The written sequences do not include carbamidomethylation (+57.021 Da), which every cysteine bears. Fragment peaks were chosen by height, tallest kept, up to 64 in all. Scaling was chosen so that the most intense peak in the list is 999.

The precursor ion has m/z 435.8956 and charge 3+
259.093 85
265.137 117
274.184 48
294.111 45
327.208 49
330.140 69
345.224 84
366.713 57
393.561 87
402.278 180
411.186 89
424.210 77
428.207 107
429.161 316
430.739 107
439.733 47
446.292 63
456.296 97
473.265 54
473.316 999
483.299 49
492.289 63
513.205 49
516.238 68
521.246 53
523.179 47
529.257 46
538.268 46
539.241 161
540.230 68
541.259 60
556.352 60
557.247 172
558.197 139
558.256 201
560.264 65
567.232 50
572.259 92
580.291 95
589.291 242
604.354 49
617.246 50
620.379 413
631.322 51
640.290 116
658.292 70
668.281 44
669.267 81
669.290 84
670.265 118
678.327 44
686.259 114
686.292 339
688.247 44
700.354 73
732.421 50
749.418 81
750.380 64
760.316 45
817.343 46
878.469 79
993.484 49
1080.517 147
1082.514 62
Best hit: KPSDEEFAVRK (firm)
Elemental formula: C57H92N16O19
Monoisotopic mass: 1304.6725 Da
Mass error: -5.7 ppm
Intensity explained: 55%
Protein match: Rho guanine nucleotide exchange factor 7 (Arhgef7, O55043)
Taxon: Rattus norvegicus
Precursor neutral mass: 1304.665 Da
Stretches of unproven order: V9-R10
Peaks accounted for: 327.208 internal AVR, 402.278 y3, 411.186 b4-NH3, 428.207 b4, 439.733 y7++, 456.296 y4-NH3, 473.316 y4, 529.257 a5, 539.241 b5-H2O, 540.230 b5-NH3, 557.247 b5, 558.197 internal PSDEE, 580.291 b10++, 589.291 y10++, 620.379 y5, 658.292 a6, 668.281 b6-H2O, 669.267 b6-NH3, 686.292 b6, 749.418 y6, 878.469 y7, 993.484 y8, 1080.517 y9

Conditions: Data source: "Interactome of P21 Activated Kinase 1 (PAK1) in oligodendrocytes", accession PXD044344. Taxonomy: Rattus norvegicus. Proteolysis: trypsin. Run on timsTOF Pro.